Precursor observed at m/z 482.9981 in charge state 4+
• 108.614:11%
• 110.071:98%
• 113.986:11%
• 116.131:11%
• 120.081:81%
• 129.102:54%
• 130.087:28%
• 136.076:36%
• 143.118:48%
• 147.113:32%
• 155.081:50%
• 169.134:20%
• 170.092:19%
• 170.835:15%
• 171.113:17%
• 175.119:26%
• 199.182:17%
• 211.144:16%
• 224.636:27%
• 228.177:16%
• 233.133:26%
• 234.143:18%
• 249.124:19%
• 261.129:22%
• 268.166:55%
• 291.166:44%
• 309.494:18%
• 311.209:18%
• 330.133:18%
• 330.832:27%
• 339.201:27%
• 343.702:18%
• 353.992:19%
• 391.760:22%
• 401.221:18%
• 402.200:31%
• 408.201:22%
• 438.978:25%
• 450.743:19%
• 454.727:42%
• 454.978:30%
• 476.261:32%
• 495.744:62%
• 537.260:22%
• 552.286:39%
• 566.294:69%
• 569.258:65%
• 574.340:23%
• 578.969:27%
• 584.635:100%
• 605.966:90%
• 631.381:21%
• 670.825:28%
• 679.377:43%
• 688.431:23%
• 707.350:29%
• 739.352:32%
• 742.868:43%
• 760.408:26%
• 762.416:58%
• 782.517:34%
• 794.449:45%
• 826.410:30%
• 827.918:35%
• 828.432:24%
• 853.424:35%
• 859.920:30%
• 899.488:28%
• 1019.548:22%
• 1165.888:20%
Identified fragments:
mz,ion
147.113,y1 +K
234.143,y2 +S
291.166,y3 +G
566.294,y5 +FQ
679.377,y6 +L
826.410,y7 +M(ox)
670.825,y11^2
739.352,y12^2 +H
859.920,y15^2 +GLA
605.966,y16^3 +P
454.727,y16^4
211.144,b2 +IP
268.166,b3 +G
552.286,b10^2
129.102,y1-H2O
130.087,y1-NH3
402.200,y4-NH3
762.416,y7-CH4SO
707.350,y12-CH4SO^2
827.918,y15-CH4SO^2
339.201,PGLA internal
476.261,PGLAH internal
110.071,Imm-H
120.081,Imm-F
454.978,y16^4+i
Possible sequences:
1) IPGLAHFTEHM(ox)LFQGSK (0.99)
Modifications: oxidation on M11; Elemental formula: C88H133N23O24S; Calculated monoisotopic mass: 1927.9615 Da; Precursor error: +1.0 ppm; Explained intensity: 46%; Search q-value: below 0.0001; Protein match: Rhoptry metalloprotease toxolysin TLN1 (TLN1, S8G9G0); Neutral mass: 1927.963 Da; Order not fixed by the main ion series: L4-A5, F7-H10, F13-Q14

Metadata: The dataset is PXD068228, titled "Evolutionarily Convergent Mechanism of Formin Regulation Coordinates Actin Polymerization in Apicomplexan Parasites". This sample is of Toxoplasma gondii ME49 origin. Sample details: strain: ME49; extract: in-gel tryptic digest. The proteins were cleaved with trypsin. Run on Orbitrap Eclipse.